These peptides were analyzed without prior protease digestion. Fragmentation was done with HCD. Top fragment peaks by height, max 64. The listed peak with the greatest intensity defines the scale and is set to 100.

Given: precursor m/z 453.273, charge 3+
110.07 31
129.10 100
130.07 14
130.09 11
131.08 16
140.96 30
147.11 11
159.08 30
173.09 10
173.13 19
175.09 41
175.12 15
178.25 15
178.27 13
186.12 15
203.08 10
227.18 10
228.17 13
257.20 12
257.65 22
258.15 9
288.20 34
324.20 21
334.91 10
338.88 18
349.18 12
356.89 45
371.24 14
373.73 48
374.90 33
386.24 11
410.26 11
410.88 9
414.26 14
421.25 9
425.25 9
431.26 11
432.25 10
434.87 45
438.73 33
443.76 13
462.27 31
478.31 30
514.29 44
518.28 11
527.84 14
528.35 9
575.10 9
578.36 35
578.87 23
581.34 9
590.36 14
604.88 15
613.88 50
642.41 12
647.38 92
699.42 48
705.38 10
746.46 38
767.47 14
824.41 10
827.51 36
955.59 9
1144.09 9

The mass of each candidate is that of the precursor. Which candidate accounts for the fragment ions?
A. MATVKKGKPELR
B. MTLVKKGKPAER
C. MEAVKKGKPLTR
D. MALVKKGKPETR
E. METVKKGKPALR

MATVKKGKPELR, candidate A.

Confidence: 99%
Peak identities:
175.12	y1
288.20	y2
514.29	y4
257.65	y4 2+
699.42	y6
827.51	y7
414.26	y7 2+
955.59	y8
478.31	y8 2+
527.84	y9 2+
578.36	y10 2+
613.88	y11 2+
203.08	b2
604.88	y11-H2O 2+
462.27	b9-H2O 2+
175.09	a2